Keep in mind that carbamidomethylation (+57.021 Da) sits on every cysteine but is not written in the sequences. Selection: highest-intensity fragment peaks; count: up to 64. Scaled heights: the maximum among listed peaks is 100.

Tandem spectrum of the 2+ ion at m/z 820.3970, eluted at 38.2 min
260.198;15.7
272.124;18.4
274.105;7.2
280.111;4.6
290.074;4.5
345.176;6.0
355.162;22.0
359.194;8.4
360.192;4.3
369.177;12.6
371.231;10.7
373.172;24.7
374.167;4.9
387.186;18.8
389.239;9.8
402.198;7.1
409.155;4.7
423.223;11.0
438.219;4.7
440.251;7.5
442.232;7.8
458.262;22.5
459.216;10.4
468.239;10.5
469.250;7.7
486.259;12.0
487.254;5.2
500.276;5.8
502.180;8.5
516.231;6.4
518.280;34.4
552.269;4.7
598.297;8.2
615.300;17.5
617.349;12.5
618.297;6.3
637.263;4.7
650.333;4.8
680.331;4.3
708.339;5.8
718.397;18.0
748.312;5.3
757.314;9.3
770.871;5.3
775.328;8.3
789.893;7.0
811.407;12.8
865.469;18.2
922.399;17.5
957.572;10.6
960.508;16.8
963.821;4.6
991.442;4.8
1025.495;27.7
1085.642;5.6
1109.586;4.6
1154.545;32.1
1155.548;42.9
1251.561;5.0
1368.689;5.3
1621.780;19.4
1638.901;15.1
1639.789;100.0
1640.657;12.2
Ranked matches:
#1 VGDTIECFTVEEIK | 0.99
PTMs: only the fixed ones
Calculated monoisotopic mass: 1638.7811 Da
Mass error: -1.0 ppm
Backbone bonds with an ion: 11 of 13
Stretches of unproven order: G2-D3, I13-K14
Marked peaks: 1639.789 is parent, 1155.548 is y9 13C, 518.280 is y4, 1154.545 is y9, 1025.495 is y8, 373.172 is b4, 458.262 is a5, 355.162 is b4-H2O, 387.186 is int GDTI, 272.124 is b3, 865.469 is y7, 718.397 is y6, 615.300 is b6, 922.399 is b8, 260.198 is y2, 811.407 is parent-H2O++, 617.349 is y5, 486.259 is b5, 371.231 is y3-H2O, 468.239 is b5-H2O, 389.239 is y3, 757.314 is b7-H2O, 775.328 is b7, 274.105 is int GDT, 345.176 is a4, 500.276 is y4-H2O, 770.871 is y13++, 1368.689 is y11, 1251.561 is b11, 409.155 is int CFT

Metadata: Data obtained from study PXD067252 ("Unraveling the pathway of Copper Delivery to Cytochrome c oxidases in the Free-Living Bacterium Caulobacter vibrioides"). Material from Caulobacter vibrioides NA1000 was analysed. Sample details: strain: NA1000; material: whole cells. Proteolysis was carried out with trypsin. Instrument of acquisition: timsTOF Pro.